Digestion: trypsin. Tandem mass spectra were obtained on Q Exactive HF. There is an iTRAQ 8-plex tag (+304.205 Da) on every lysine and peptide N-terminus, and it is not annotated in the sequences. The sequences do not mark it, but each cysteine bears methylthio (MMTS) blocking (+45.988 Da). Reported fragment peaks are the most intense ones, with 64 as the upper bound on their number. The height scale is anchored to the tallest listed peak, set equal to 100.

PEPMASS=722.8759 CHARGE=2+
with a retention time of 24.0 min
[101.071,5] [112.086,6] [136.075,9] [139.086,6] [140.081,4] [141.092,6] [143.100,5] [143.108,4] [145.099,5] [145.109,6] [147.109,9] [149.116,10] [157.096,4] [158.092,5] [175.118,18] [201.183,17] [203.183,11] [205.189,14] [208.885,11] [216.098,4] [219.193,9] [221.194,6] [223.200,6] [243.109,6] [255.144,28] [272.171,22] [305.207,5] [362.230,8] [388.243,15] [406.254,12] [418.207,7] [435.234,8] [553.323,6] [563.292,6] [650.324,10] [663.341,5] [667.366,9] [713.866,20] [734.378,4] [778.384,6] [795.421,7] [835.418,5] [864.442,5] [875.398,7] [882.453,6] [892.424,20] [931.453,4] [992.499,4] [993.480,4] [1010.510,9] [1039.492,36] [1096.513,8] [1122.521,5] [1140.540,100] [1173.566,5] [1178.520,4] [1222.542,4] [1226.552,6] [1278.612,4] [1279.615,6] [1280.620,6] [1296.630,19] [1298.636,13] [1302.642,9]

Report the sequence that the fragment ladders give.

The precursor's neutral mass is 1443.737 Da, given m/z 722.8759 and charge 2+.

y ladder as read from the C-terminus, with water plus a proton (19.018) as the base:
y1 175.118: +156.100 = R
y2 272.171: +97.053 = P
y3 435.234: +163.063 = Y
y4 563.292: +128.058 = Q
y5 650.324: +87.032 = S
y6 778.384: +128.060 = Q
y7 892.424: +114.040 = N
y8 1039.492: +147.068 = F
Mass difference, last y ion to MH+: 405.25 = T with the terminal +304.21

The b ladder begins at 1.007 (a proton) and is read from the N-terminus:
b1 406.254: +405.247 = T with the terminal +304.21
b2 553.323: +147.069 = F
b3 667.366: +114.043 = N
b4 795.421: +128.055 = Q
b5 882.453: +87.032 = S
b6 1010.510: +128.057 = Q
b7 1173.566: +163.056 = Y
From the last b ion to the whole peptide (MH+ - H2O): 253.17 = a gap consistent with P + R

Result: TFNQSQYPR, 1443.741 Da (calculated).

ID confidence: 99%
Fragment annotation:
101.071	imm(Q)
112.086	imm(R-NH3)
136.075	imm(Y)
158.092	y1-NH3
175.118	y1
216.098	QS internal
243.109	NQ internal
255.144	y2-NH3
272.171	y2
406.254	b1
418.207	y3-NH3
435.234	y3
553.323	b2
563.292	y4
650.324	y5
667.366	b3
713.866	p-H2O^2
778.384	y6
795.421	b4
864.442	b5-H2O
875.398	y7-NH3
882.453	b5
892.424	y7
992.499	b6-H2O
993.480	b6-NH3
1010.510	b6
1039.492	y8
1173.566	b7